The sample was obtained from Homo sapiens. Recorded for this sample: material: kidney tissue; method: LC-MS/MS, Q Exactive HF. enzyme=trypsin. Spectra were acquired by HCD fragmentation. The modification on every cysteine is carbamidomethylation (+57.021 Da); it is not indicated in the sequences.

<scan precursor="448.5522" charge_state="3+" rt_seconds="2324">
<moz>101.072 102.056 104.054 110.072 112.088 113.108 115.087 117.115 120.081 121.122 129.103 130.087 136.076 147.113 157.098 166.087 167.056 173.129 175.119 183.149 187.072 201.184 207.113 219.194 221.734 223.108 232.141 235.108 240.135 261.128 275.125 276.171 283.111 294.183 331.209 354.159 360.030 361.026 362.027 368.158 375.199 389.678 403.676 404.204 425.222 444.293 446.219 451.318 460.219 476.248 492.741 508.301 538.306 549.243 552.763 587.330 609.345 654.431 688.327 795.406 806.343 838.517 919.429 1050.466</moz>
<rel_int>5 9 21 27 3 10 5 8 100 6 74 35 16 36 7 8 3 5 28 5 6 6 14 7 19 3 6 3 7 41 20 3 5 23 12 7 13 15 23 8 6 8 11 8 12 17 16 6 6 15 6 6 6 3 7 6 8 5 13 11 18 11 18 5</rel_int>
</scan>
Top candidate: (pyro)-QKDGHGEAIMFK - firm, 99%
Modifications: cyclisation to pyroglutamate on the N-terminus; Calculated monoisotopic mass: 1342.6340 Da; Precursor mass error: +0.6 ppm; Source protein: Protein-arginine deiminase type-2 (PADI2, Q9Y2J8); Order not shown by the fragments: Q1-K2, D3-H5, G6-E7
Peaks accounted for:
101.07,imm. Q
102.06,imm. E
104.05,imm. M
110.07,imm. H
120.08,imm. F
129.10,y1-H2O+
130.09,y1-NH3+
147.11,y1+
187.07,internal GE
223.11,b2-NH3+
240.14,b2+
275.13,b5++
276.17,y2-H2O+
294.18,y2+
368.16,b7++
403.68,b8++
425.22,y3+
460.22,b9++
538.31,y4+
549.24,b5+
552.76,y10++
609.35,y5+
795.41,y7+
806.34,b8+
919.43,b9+
1050.47,b10+
Likely interfering peptide: VM(ox)EKPSPLLVGR, charge 3, m/z 447.92; its peaks: y1+ 175.12, y2+ 232.14, y3+ 331.21, y4+ 444.29, y6+ 654.43, y8+ 838.52